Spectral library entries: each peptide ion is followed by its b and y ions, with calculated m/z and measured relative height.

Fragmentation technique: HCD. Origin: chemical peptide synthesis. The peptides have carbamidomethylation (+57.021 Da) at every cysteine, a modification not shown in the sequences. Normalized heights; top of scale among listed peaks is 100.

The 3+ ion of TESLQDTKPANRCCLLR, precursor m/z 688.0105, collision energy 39
peak 175.12 79 y1
peak 231.10 89 b2
peak 288.20 6 y2
peak 318.13 39 b3
peak 531.77 5 y8 2+
peak 561.32 4 y4
peak 580.29 70 y9 2+
peak 644.34 23 y10 2+
peak 694.87 100 y11 2+
peak 721.35 14 y5
peak 752.38 52 y12 2+
peak 816.41 51 y13 2+
peak 872.95 14 y14 2+
peak 916.47 39 y15 2+
peak 1159.58 5 y9

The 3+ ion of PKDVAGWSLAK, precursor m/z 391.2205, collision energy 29
peak 147.11 30 y1
peak 171.09 1 b3 2+
peak 209.64 3 y4 2+
peak 218.15 59 y2
peak 226.15 14 b2
peak 302.68 3 y5 2+
peak 331.23 23 y3
peak 341.18 20 b3
peak 377.70 4 b7 2+
peak 416.24 1 y8 2+
peak 418.27 100 y4
peak 421.21 1 b8 2+
peak 440.25 7 b4
peak 511.29 6 b5
peak 537.80 1 y10 2+
peak 568.31 16 b6
peak 604.35 19 y5
peak 661.37 41 y6
peak 732.40 5 y7
peak 754.39 2 b7
peak 841.42 3 b8

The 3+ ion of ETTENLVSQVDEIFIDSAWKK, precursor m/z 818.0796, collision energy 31
peak 147.11 29 y1
peak 231.10 83 b2
peak 275.21 42 y2
peak 332.15 9 b3
peak 461.19 12 b4
peak 461.29 35 y3
peak 532.32 15 y4
peak 575.23 8 b5
peak 619.36 65 y5
peak 688.31 22 b6
peak 734.38 73 y6
peak 787.38 14 b7
peak 833.43 20 y14 2+
peak 847.47 48 y7
peak 874.42 10 b8
peak 882.96 10 y15 2+
peak 994.54 100 y8
peak 996.53 85 y17 2+
peak 1107.62 24 y9
peak 1236.66 17 y10
peak 1351.69 41 y11
peak 1450.76 14 y12

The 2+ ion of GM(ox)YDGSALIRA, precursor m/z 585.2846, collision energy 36
peak 205.06 47 b2
peak 246.16 11 y2
peak 359.24 9 y3
peak 368.13 3 b3
peak 472.32 12 y4
peak 543.36 15 y5
peak 630.39 19 y6
peak 687.41 68 y7
peak 802.44 97 y8
peak 965.51 100 y9

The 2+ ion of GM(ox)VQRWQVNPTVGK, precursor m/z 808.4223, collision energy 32
peak 147.11 19 y1
peak 204.13 100 y2
peak 205.06 18 b2
peak 303.20 71 y3
peak 304.13 5 b3
peak 404.25 9 y4
peak 451.72 16 b7 2+
peak 501.30 88 y5
peak 558.27 27 b9 2+
peak 588.29 8 b5
peak 606.80 14 b10 2+
peak 615.35 24 y6
peak 656.86 4 y11 2+
peak 657.32 10 b11 2+
peak 706.39 4 y12 2+
peak 714.41 11 y7
peak 774.37 10 b6
peak 842.47 4 y8
peak 902.43 28 b7
peak 1001.50 52 b8
peak 1028.55 6 y9
peak 1115.54 100 b9
peak 1184.65 5 y10
peak 1312.71 2 y11
peak 1313.64 17 b11
peak 1412.71 24 b12
peak 1469.73 6 b13

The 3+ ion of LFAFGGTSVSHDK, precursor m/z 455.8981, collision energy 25
peak 147.11 6 y1
peak 243.62 1 y4 2+
peak 261.16 51 b2
peak 262.14 10 y2
peak 293.15 1 y5 2+
peak 332.20 12 b3
peak 336.67 5 y6 2+
peak 387.19 4 y7 2+
peak 399.20 8 y3
peak 415.70 7 y8 2+
peak 444.21 40 y9 2+
peak 479.27 1 b4
peak 486.23 35 y4
peak 517.75 84 y10 2+
peak 536.29 1 b5
peak 553.27 100 y11 2+
peak 585.30 15 y5
peak 593.31 2 b6
peak 626.80 33 y12 2+
peak 672.33 26 y6
peak 694.36 1 b7
peak 773.38 10 y7
peak 781.39 1 b8
peak 830.40 14 y8
peak 887.42 74 y9
peak 1034.49 10 y10
peak 1105.53 1 y11

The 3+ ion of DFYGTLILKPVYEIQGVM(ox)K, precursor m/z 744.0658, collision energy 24
peak 147.11 17 y1
peak 263.10 37 b2
peak 294.15 18 y2
peak 426.17 15 b3
peak 450.24 14 y4
peak 483.19 7 b4
peak 578.30 17 y5
peak 584.24 12 b5
peak 590.31 27 y10 2+
peak 654.36 19 y11 2+
peak 691.38 9 y6
peak 697.32 7 b6
peak 710.90 27 y12 2+
peak 767.44 50 y13 2+
peak 770.41 7 b13 2+
peak 810.40 10 b7
peak 820.42 14 y7
peak 823.98 27 y14 2+
peak 874.50 16 y15 2+
peak 903.02 69 y16 2+
peak 923.49 11 b8
peak 983.49 11 y8
peak 984.55 100 y17 2+
peak 1179.61 26 y10

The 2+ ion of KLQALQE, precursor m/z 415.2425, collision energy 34
peak 148.06 100 y1
peak 221.14 1 b4 2+
peak 242.19 14 b2
peak 276.12 15 y2
peak 277.69 2 b5 2+
peak 370.24 37 b3
peak 389.20 2 y3
peak 441.28 88 b4
peak 460.24 1 y4
peak 554.37 69 b5
peak 682.42 7 b6

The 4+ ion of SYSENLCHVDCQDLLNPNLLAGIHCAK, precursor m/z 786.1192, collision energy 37
peak 147.11 14 y1
peak 218.15 8 y2
peak 229.12 15 y6 3+
peak 251.10 50 b2
peak 338.13 13 b3
peak 378.18 44 y3
peak 378.69 6 y7 2+
peak 435.24 4 y8 2+
peak 496.20 4 b8 2+
peak 515.24 79 y4
peak 597.33 25 y11 2+
peak 628.32 10 y5
peak 654.35 4 y12 2+
peak 685.35 60 y6
peak 694.30 4 b6
peak 756.38 100 y7
peak 804.81 12 b13 2+
peak 869.47 73 y8
peak 982.55 31 y9
peak 1026.50 3 y18 2+
peak 1096.59 13 y10
peak 1193.65 52 y11
peak 1205.49 6 b10
peak 1307.69 15 y12

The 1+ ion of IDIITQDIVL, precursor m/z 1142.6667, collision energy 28
peak 229.12 10 b2
peak 231.17 1 y2
peak 342.20 66 b3
peak 344.25 1 y3
peak 455.29 34 b4
peak 556.33 19 b5
peak 587.34 4 y5
peak 684.39 20 b6
peak 688.39 3 y6
peak 799.42 100 b7
peak 801.47 1 y7
peak 912.50 23 b8
peak 1011.57 6 b9

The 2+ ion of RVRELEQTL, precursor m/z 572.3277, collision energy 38
peak 132.10 36 y1
peak 233.15 46 y2
peak 256.18 6 b2
peak 271.16 33 b4 2+
peak 327.71 10 b5 2+
peak 361.21 2 y3
peak 392.23 100 b6 2+
peak 412.28 12 b3
peak 456.26 47 b7 2+
peak 490.25 2 y4
peak 494.28 4 y8 2+
peak 506.78 27 b8 2+
peak 541.32 5 b4
peak 654.40 4 b5
peak 783.45 19 b6
peak 888.48 6 y7
peak 911.51 4 b7
peak 987.55 14 y8

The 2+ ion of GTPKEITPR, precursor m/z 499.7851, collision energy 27
peak 159.08 3 b2
peak 175.12 1 y1
peak 272.17 2 y2
peak 372.22 4 y6 2+
peak 373.22 4 y3
peak 384.22 1 b4
peak 412.73 1 b8 2+
peak 420.75 100 y7 2+
peak 471.27 2 y8 2+
peak 486.30 10 y4
peak 513.27 1 b5
peak 615.35 24 y5
peak 626.35 1 b6
peak 727.40 1 b7
peak 743.44 9 y6
peak 824.45 1 b8
peak 840.49 9 y7